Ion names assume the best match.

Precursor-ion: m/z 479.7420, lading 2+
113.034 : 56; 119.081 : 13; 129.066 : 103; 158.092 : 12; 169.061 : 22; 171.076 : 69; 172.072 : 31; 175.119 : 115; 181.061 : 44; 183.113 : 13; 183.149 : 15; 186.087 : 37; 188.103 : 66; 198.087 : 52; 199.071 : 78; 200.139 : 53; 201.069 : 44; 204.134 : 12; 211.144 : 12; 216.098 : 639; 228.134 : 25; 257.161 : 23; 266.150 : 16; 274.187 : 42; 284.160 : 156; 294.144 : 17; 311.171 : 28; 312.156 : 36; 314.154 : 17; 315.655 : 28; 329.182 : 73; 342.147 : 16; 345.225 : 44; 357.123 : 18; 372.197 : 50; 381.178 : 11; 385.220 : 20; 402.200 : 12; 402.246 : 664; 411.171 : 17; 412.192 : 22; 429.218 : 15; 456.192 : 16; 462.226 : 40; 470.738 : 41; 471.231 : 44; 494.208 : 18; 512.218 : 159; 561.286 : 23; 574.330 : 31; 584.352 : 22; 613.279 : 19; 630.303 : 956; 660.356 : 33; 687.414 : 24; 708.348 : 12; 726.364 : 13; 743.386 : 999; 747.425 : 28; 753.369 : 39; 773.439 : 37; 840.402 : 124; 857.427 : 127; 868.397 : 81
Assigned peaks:
  175.119 y1
  274.187 y2
  345.225 y3
  402.246 y4
  630.303 y5
  315.655 y5^2
  743.386 y6
  372.197 y6^2
  857.427 y7
  429.218 y7^2
  216.098 b2
  329.182 b3
  158.092 y1-NH3
  257.161 y2-NH3
  385.220 y4-NH3
  613.279 y5-NH3
  726.364 y6-NH3
  840.402 y7-NH3
  198.087 b2-H2O
  199.071 b2-NH3
  311.171 b3-H2O
  312.156 b3-NH3
  188.103 a2
  470.738 parent-H2O^2
  471.231 parent-NH3^2
  129.066 internal GA
  200.139 internal NL-CO
  228.134 internal NL
  314.154 internal LC[+125.0477]-CO
  342.147 internal LC[+125.0477]
  357.123 internal C[+125.0477]GA
  456.192 internal NLC[+125.0477]
Match: TNLC[+125.0477]GAVR [99%]
Elemental formula: C39H67N13O13S | Monoisotopic mass: 957.4702 Da | Mass error: -0.8 ppm | Bonds covered: 7 of 7 | Neutral mass: 957.469 Da

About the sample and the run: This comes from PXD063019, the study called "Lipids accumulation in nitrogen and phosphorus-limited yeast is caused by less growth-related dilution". Species listed for the study: Yarrowia lipolytica and Rhodotorula toruloides. The protein sample was treated with trypsin for digestion. Fragmentation type: HCD.